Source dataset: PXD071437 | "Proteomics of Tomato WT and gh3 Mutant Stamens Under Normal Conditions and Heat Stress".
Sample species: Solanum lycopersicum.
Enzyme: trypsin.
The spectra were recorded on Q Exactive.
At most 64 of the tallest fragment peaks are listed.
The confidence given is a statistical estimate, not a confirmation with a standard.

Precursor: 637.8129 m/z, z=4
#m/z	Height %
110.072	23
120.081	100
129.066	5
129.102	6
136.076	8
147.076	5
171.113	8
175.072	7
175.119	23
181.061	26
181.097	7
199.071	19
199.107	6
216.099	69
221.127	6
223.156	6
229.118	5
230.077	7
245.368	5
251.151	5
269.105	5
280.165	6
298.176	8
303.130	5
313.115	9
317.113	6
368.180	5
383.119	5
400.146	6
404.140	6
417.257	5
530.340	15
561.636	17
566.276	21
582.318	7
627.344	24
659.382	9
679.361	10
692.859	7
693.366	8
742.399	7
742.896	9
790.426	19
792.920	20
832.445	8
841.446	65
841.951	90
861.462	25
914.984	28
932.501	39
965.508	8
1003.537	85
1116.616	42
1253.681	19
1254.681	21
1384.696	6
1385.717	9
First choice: SQSSNDTFPTVMHIAAAMELNKR
Est. probability: 80%
Next best: SQSSNDTFPTVMHIAAAMEINKR (20%)
These differ only by I and L, which have the same mass.
Precursor neutral mass: 2547.222 Da
Annotated peaks under the best match:
H immonium 110.072
F immonium 120.081
int(SS-CO) 147.076
int(PT-CO) 171.113
int(SS) 175.072
y_1 175.119
int(PT-H2O) 181.097
b_2-NH3 199.071
int(PT) 199.107
b_2 216.099
int(HI-CO) 223.156
int(ND) 230.077
int(HI) 251.151
int(MH) 269.105
int(PTV-H2O) 280.165
int(PTV) 298.176
b_3 303.130
int(SSND) 404.140
y_3 417.257
y_4 530.340
int(PTVMH) 566.276
y_11++ 627.344
y_5 659.382
int(PTVMHI) 679.361
y_12++ 692.859
y_12++ isotope 693.366
y_13++ 742.399
y_13++ isotope 742.896
y_6 790.426
y_14++ 792.920
y_15-H2O++ 832.445
y_15++ 841.446
y_15++ isotope 841.951
y_7 861.462
y_16++ 914.984
y_8 932.501
y_17++ 965.508
y_9 1003.537
y_10 1116.616
y_11 1253.681
y_11 isotope 1254.681